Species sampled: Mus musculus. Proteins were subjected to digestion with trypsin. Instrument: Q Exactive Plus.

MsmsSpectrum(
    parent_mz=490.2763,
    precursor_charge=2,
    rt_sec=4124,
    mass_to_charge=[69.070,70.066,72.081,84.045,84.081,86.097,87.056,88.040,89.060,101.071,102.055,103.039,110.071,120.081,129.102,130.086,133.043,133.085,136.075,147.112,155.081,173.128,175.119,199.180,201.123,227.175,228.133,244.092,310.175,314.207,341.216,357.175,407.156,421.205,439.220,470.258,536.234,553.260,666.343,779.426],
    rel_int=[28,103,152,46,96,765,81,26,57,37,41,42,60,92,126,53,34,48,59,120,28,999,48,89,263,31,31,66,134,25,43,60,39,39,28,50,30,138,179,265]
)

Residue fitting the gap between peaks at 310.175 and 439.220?
The gap equals 129.045 and corresponds to glutamate (E), which has a residue mass of 129.043.

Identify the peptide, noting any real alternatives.
SIILNEYK (firm, 99%)

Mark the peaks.
y1 (147.112); y2 (310.175); y3 (439.220); y4 (553.260); y5 (666.343); y6 (779.426); b2 (201.123); b3 (314.207); y1-H2O (129.102); y1-NH3 (130.086); y3-H2O (421.205); y4-NH3 (536.234); a2 (173.128); II-CO internal (199.180); II internal (227.175); LN internal (228.133); NE internal (244.092); ILN internal (341.216); LNE internal (357.175); NEY internal (407.156); ILNE internal (470.258); immonium E-H2O (84.045); immonium K-NH3 (84.081); immonium L/I (86.097); immonium N (87.056); immonium E (102.055); immonium Y (136.075)